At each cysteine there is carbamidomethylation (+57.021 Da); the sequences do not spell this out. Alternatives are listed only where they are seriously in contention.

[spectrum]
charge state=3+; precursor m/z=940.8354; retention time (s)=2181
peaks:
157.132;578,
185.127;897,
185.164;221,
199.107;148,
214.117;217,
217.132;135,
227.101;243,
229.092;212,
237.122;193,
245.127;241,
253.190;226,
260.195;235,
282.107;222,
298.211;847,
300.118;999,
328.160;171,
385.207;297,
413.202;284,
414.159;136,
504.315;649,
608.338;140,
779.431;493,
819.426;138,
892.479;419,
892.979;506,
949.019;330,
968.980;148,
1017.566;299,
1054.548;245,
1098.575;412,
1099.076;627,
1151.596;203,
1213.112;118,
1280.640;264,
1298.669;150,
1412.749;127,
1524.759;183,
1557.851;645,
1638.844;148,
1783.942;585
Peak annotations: y2 at 260.195, y4 at 504.315, y8 at 1017.566, y13 at 1557.851, y13^2 at 779.431, y15 at 1783.942, y15^2 at 892.479, y16^2 at 949.019, y19^2 at 1098.575, b2 at 185.127, b3 at 298.211, b6-NH3 at 608.338, a2 at 157.132, internal PE-CO at 199.107, internal VN at 214.117, internal PF-CO at 217.132, internal PE at 227.101, internal NN at 229.092, internal PF at 245.127, internal PSD-H2O at 282.107, internal PSD at 300.118, internal VNN at 328.160, internal PSDL at 413.202, internal NPSD at 414.159, y15^2 iso1 at 892.979, y19^2 iso1 at 1099.076
Assignment: ALIVNNPSDLPEPSKLDRVEEPFIK (strong)
Modifications: none
Error: -8.0 ppm
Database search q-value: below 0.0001
Species: Flavobacterium johnsoniae
Order not fixed by the main ion series: A1-L2, V4-N6, P7-D9, P11-E12, P13-D17, R18-E21, P22-F23, I24-K25

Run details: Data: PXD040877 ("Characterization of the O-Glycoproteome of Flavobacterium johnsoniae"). Origin (species): Flavobacterium johnsoniae UW101. Conditions of this sample: strain: UW101; material: soluble fraction; extract: SDS-PAGE gel bands, trypsin digest. Protease used: trypsin. The peptides were measured on Orbitrap Fusion Lumos.